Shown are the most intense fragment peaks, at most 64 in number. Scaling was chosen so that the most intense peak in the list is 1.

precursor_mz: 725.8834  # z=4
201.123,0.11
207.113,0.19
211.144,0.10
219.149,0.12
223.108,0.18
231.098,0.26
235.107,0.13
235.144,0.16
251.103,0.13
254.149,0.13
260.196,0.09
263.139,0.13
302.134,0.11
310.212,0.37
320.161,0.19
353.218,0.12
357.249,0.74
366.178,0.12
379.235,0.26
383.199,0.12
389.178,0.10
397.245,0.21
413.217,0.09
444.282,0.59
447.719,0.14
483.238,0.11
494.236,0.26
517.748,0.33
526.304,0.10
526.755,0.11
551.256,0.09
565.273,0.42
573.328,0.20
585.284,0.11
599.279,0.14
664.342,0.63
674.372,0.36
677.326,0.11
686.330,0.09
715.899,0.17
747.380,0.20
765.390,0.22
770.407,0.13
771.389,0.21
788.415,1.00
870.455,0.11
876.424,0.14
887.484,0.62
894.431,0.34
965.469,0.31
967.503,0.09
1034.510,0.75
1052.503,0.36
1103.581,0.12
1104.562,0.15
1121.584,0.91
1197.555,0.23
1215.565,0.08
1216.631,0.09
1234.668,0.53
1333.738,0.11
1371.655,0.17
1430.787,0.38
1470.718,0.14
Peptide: IDHQAVTEASYVGVPVISFVNTESPLK
Confidence in the match: very high
Precursor mass error: +2.7 ppm | Intensity explained: 89% | Precursor neutral mass: 2899.504 Da | Stretches of unproven order: I1-H3, V12-G13, S18-F19, L26-K27
What each peak is:
201.123	a2
207.113	int(SF-CO)
211.144	int(PL)
223.108	int(SY-CO)
231.098	int(TE)
235.107	int(SF)
235.144	int(YV-CO)
251.103	int(SY)
254.149	int(GVP)
260.196	y2
263.139	int(YV)
302.134	int(TEA)
310.212	int(PVI)
320.161	int(YVG)
353.218	int(VGVP)
357.249	y3
366.178	b3
383.199	b7^2
397.245	int(PVIS)
444.282	y4
447.719	b8^2
483.238	b9^2
494.236	b4
517.748	b10-H2O^2
526.755	b10^2
565.273	b5
573.328	y5
599.279	b11-H2O^2
664.342	b6
674.372	y6
677.326	b13-H2O^2
686.330	b13^2
715.899	y13^2
747.380	b7-H2O
765.390	b7
770.407	y7-H2O
771.389	y7-NH3
788.415	y7
870.455	y8-NH3
876.424	b8-H2O
887.484	y8
894.431	b8
965.469	b9
967.503	prec^3
1052.503	b10
1103.581	y10-H2O
1104.562	y10-NH3
1121.584	y10
1197.555	b11-H2O
1215.565	b11
1234.668	y11
1333.738	y12
1371.655	b13
1430.787	y13
1470.718	b14

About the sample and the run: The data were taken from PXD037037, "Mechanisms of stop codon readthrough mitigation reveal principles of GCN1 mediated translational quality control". The study's record names Caenorhabditis elegans and Homo sapiens. The digesting enzyme was trypsin. MS instrument: Q Exactive HF | fragmentation: HCD.